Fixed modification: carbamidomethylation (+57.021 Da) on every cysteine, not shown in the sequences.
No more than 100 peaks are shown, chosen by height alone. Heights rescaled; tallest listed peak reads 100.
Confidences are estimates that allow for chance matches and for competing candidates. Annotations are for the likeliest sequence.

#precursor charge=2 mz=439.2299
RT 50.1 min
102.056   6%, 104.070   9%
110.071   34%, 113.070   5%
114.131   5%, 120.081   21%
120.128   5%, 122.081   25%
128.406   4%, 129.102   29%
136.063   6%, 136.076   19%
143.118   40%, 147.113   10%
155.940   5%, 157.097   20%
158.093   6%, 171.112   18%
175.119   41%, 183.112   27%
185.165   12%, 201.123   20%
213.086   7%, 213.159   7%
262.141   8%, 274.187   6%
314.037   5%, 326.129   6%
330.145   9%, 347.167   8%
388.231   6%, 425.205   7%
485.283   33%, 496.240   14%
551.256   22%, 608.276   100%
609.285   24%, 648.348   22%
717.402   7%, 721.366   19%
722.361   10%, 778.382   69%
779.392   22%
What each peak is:
  120.081 F immonium
  129.102 a2
  143.118 int. GL-CO
  157.097 b2
  158.093 y1-NH3
  171.112 int. GL
  175.119 y1
  347.167 y3
  551.256 y5
  608.276 y6
  609.285 y6 13C
  721.366 y7
  778.382 y8
  779.392 y8 13C
Rank 1: VGLGGFGDR
Posterior probability: 99%
Modifications: none | Chemical formula: C38H60N12O12 | Calculated monoisotopic mass: 876.4454 Da | Precursor error: -0.1 ppm | Explained intensity: 56% | Bond coverage: 6 of 8 | Observed mass: 876.445 Da | Stretches of unproven order: G5-F6, G7-D8

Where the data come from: Source organism: Cupriavidus metallidurans CH34. Conditions of this sample: medium: Tris-buffered mineral salt medium with sodium gluconate. The digesting enzyme was trypsin. The instrument was Orbitrap Exploris 480, and the fragmentation method was HCD.